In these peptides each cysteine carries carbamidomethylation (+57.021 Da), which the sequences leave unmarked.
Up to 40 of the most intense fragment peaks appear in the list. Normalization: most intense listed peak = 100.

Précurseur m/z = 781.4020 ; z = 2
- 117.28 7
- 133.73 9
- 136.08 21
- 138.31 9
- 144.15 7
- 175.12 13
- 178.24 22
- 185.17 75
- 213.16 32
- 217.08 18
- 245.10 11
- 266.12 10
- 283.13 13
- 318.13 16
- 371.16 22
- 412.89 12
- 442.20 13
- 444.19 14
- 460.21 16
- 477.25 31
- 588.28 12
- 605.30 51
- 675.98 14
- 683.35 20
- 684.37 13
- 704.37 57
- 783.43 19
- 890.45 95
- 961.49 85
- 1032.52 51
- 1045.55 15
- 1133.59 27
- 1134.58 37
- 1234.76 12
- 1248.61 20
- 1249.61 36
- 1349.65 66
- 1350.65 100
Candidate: VITDTAAWVQSQSR (prob. 0.99)
Precursor error: -0.1 ppm
Intensity explained: 71%
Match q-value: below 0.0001
Taxon: Caenorhabditis elegans
Order not shown by the fragments: V1-I2, S11-S13
Annotation:
- y1, 175.12
- a2, 185.17
- b2, 213.16
- TD internal, 217.08
- TDT internal, 318.13
- y4, 477.25
- y5-NH3, 588.28
- y5, 605.30
- y6, 704.37
- y7, 890.45
- y8, 961.49
- y9, 1032.52
- y10, 1133.59
- y10 M+1, 1134.58
- y11, 1248.61
- y12, 1349.65
- y12 M+1, 1350.65

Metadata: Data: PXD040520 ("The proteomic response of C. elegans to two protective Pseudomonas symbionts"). The specimen is from Caenorhabditis elegans. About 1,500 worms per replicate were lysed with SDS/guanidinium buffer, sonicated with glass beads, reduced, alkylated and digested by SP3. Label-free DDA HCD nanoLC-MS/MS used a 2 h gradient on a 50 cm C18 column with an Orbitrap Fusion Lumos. Conditions of this sample: material: whole body; genotype: wild type; treatment: Pseudomonas lurida MYb11; time: 12 h post L4 (young adult); medium: peptone-free medium plates. Protein digestion was performed with trypsin. Recorded with HCD fragmentation (instrument: Orbitrap Fusion Lumos).